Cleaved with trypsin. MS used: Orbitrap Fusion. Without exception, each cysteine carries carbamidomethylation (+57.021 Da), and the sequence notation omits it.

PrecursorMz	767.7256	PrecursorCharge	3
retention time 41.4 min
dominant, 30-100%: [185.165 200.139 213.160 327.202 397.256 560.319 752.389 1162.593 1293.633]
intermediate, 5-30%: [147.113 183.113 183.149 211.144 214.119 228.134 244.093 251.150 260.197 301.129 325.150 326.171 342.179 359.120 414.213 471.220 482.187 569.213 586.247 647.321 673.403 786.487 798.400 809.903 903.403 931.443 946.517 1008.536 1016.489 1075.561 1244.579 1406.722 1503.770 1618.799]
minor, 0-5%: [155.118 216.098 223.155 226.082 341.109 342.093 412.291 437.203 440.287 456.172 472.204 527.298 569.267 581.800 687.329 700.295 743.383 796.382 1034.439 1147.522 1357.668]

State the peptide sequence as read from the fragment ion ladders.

The precursor has m/z 767.7256 and charge 3+, which gives a neutral mass of 2300.155 Da.

y ladder, read from the C-terminal end, beginning with water plus a proton (19.018):
y1 147.113: +128.095 = K
y2 260.197: +113.084 = L/I
y3 397.256: +137.059 = H
y4 560.319: +163.063 = Y
y5 673.403: +113.084 = L/I
y6 786.487: +113.084 = L/I
y7 946.517: +160.030 = C(+57.02)
y8 1075.561: +129.044 = E
y9 1162.593: +87.032 = S
y10 1293.633: +131.040 = M
y11 1406.722: +113.089 = L/I
y12 1503.770: +97.048 = P
y13 1618.799: +115.029 = D
Delta (MH+ - last y): 682.36 = a gap, not read here

The b series goes from the N-terminus, and its starting value is a proton (1.007):
b2 213.160: +212.153 = a gap that fits L/I + V (order open)
b3 327.202: +114.042 = N
b4 440.287: +113.085 = L/I
b? 798.400: +358.113 = a gap, not read here
b? 1008.536: +210.136 = a gap that fits L/I + P (order open)

From b 440.287, y 1618.799 and the neutral mass: 243.08 = a gap that fits D + Q, or E + N, or G + W (order open)

From these steps alone: <gap 212.153>NL<gap 243.08>DPLMSECLLYHLK. Read L as L or I.

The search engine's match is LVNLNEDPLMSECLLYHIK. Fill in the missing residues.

- LV: calculated 212.152, observed 212.153
- NE: calculated 243.086, observed 243.08
Its calculated mass is 2300.154 Da, and the precursor gives 2300.155.

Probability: 99%
Peak labels:
185.165,a2
1162.593,y9
327.202,b3
213.160,b2
752.389,y12^2+
200.139,NL-CO internal
560.319,y4
397.256,y3
1293.633,y10
228.134,NL internal
1503.770,y12
946.517,y7
673.403,y5
359.120,NED internal
244.093,NE internal
1075.561,y8
211.144,PL internal
183.149,PL-CO internal
786.487,y6
414.213,LYH internal
260.197,y2
214.119,VN internal
798.400,b7
342.179,NLN internal
251.150,HI internal
809.903,y13^2+
147.113,y1
301.129,YH internal
326.171,DPL internal
647.321,y10^2+
931.443,y15^2+
1618.799,y13
1008.536,b9
1406.722,y11
471.220,NLNE internal
472.204,LNED internal
440.287,b4
412.291,a4
341.109,NED-H2O internal
223.155,HI-CO internal
527.298,LLYH internal
216.098,NE-CO internal
456.172,NEDP internal
743.383,y12-H2O^2+
581.800,y9^2+
226.082,NE-H2O internal